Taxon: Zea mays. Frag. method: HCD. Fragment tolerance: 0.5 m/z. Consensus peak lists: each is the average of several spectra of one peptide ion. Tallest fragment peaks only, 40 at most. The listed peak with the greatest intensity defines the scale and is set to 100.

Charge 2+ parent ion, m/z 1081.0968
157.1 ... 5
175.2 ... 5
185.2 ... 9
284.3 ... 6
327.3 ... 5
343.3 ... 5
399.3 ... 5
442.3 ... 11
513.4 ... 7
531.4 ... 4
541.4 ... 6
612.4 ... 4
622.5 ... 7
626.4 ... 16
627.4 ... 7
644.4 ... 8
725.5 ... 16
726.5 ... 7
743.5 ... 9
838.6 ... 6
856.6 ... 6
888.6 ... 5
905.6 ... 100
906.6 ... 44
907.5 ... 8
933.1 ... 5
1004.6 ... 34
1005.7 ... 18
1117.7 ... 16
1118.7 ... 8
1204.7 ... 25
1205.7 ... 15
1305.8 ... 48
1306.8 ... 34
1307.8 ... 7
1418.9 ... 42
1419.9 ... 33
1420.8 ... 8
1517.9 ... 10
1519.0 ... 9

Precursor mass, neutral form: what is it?
Multiplying (m/z − 1.00728) by 2 gives a neutral mass of 2160.179 Da.

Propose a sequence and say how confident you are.
AIVDSGTVITSLVPSVYNAVR - near certain

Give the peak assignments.
175.2 = y1; 622.5 = y5; 905.6 = y8; 1004.6 = y9; 1117.7 = y10; 1204.7 = y11; 1305.8 = y12; 1418.9 = y13; 1517.9 = y14; 185.2 = b2; 284.3 = b3; 399.3 = b4; 644.4 = b7; 743.5 = b8; 856.6 = b9; 327.3 = y3-H2O; 442.3 = y4-NH3; 888.6 = y8-NH3; 626.4 = b7-H2O; 725.5 = b8-H2O; 627.4 = b7-H2O+i; 726.5 = b8-H2O+i; 906.6 = y8+i; 1005.7 = y9+i; 1118.7 = y10+i; 1205.7 = y11+i; 1306.8 = y12+i; 1419.9 = y13+i; 1519.0 = y14+i

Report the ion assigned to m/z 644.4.
m/z 644.4 is b7: the first 7 residues (AIVDSGT), charge 1+.